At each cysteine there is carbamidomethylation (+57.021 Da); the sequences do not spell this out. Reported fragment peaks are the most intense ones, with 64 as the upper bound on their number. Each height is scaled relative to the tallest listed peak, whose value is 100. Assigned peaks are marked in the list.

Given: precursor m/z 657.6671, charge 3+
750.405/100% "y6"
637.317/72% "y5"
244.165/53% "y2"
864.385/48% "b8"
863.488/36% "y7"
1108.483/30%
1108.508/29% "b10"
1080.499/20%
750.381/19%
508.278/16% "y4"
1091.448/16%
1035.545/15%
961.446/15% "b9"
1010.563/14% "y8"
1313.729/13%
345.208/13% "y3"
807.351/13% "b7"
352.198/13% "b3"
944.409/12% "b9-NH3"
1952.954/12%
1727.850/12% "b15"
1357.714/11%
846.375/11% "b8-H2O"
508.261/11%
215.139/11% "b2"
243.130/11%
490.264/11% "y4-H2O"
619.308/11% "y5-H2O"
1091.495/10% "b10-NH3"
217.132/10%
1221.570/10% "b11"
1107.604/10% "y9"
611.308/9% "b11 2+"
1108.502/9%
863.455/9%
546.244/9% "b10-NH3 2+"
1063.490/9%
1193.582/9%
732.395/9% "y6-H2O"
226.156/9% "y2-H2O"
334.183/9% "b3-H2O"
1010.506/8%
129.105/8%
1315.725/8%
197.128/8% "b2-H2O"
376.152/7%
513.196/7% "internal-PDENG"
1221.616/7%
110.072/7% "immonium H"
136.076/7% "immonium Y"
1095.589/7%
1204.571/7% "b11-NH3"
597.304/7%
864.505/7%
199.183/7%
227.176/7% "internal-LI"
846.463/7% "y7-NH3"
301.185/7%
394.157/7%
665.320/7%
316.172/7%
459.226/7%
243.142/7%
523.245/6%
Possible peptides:
  ITHPDENGPFLIEYTPK (99%)
Modifications: none
Elemental formula: C91H135N21O28
Cleavages seen: 11 of 16

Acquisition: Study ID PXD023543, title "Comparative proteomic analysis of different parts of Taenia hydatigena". Sampled organism(s): Taenia hydatigena. Enzyme used for proteolysis: trypsin. Spectra from TripleTOF 5600.